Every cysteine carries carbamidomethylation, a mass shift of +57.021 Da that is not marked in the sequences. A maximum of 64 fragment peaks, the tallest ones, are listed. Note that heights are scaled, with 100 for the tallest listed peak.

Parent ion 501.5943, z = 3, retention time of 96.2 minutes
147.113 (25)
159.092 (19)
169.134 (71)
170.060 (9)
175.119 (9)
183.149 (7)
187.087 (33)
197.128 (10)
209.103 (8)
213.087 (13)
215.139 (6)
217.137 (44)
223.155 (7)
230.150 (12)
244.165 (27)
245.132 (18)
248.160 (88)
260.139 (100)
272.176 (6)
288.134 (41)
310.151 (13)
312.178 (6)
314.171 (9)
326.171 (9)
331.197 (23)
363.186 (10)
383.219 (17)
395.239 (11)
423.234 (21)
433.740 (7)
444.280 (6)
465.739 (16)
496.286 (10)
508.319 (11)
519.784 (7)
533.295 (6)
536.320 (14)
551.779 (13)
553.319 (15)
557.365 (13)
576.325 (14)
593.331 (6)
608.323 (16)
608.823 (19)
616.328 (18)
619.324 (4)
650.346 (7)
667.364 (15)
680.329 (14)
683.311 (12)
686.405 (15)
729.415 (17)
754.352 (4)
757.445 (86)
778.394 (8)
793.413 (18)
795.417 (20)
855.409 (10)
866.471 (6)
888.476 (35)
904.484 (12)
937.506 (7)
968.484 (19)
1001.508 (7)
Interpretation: TWLTAHIM[Oxidation]GIDTK
ID confidence: secure, 99%
Formula: C67H107N17O20S; Share of listed intensity explained: 44%; Backbone bonds with an ion: 10 of 12
Peak assignments:
147.113 → y1
248.160 → y2
363.186 → y3
533.295 → y5
680.329 → y6
793.413 → y7
465.739 → y8++
1001.508 → y9
551.779 → y10++
608.323 → y11++
288.134 → b2
230.150 → y2-H2O
616.328 → y6-CH4SO
729.415 → y7-CH4SO
866.471 → y8-CH4SO
433.740 → y8-CH4SO++
937.506 → y9-CH4SO
519.784 → y10-CH4SO++
576.325 → y11-CH4SO++
260.139 → a2
310.151 → int. TAH
423.234 → int. LTAH
159.092 → W immonium
608.823 → y11++ M+1
Probable second peptide in the scan: LMAELLSPK/2 at m/z 501.29, with y2 244.165, b2 245.132, y3 331.197, y4 444.280, y5 557.365, y6 686.405, y7 757.445

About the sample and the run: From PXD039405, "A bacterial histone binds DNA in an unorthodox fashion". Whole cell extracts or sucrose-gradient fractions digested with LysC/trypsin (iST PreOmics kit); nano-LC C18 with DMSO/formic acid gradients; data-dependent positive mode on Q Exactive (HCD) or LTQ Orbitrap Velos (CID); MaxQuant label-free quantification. Peptides were produced with trypsin as the protease. Fragment ions were generated by HCD.